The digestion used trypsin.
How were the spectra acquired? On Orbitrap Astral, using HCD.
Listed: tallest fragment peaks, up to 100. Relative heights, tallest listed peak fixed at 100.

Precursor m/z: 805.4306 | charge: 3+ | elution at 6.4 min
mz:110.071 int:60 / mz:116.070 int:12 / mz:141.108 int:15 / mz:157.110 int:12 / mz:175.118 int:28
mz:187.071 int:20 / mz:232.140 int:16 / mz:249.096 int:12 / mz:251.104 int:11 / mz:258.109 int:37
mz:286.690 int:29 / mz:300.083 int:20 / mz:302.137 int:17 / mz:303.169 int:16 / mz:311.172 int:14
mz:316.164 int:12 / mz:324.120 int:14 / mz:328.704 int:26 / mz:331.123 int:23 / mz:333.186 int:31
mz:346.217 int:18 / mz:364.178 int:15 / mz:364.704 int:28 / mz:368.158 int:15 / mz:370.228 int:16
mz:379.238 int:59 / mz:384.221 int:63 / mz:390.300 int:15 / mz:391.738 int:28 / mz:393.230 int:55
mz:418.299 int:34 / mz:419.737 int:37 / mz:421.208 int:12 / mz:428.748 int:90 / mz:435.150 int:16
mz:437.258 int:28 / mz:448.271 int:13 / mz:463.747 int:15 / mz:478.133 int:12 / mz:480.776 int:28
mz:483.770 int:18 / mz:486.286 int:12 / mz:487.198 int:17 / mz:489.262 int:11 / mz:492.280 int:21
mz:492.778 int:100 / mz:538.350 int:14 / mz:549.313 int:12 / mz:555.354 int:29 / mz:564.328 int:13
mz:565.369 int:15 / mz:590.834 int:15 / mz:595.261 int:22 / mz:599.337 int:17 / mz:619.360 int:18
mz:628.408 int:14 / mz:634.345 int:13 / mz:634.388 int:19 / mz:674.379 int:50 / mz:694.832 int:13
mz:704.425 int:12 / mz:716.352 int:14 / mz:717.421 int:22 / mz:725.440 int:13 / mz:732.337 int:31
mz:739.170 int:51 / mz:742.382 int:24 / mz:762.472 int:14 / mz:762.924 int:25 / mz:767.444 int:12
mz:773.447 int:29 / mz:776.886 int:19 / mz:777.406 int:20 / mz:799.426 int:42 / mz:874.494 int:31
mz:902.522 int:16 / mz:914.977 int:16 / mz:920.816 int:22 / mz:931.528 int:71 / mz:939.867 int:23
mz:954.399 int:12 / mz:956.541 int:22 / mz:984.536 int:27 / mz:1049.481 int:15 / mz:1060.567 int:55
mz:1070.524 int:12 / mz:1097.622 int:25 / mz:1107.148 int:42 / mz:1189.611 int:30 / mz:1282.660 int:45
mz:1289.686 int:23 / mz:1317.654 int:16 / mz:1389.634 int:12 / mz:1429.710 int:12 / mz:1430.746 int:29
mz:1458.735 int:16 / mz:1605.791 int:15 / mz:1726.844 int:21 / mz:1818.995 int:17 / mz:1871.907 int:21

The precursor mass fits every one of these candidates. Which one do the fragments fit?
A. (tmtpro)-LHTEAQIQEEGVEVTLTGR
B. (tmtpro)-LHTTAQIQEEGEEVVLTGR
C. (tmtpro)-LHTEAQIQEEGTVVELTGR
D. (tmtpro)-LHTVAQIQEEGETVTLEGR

Selected: C, (tmtpro)-LHTEAQIQEEGTVVELTGR. Matches among the b and y ions: 19 for A, 9 for B, 21 for C and 6 for D.

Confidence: 99%
Peak assignments: b6²⁺ at 492.778, b5²⁺ at 428.748, y9 at 931.528, b4-H2O²⁺ at 384.221, immonium H at 110.071, b4²⁺ at 393.230, y10 at 1060.567, y6 at 674.379, p-H2O³⁺ at 799.426, b5-H2O²⁺ at 419.737, int(QE) at 258.109, b1 at 418.299, y8 at 874.494, y3 at 333.186, y11 at 1189.611, b2 at 555.354, y13 at 1430.746, y7 at 773.447, y1 at 175.118, b6 at 984.536, b3²⁺ at 328.704, b7 at 1097.622, b10²⁺ at 742.382, a6 at 956.541, int(EG) at 187.071, b6-H2O²⁺ at 483.770, y12 at 1317.654, y2 at 232.140, a1 at 390.300, a3 at 628.408, b4-H2O at 767.444, y3-NH3 at 316.164, b7²⁺ at 549.313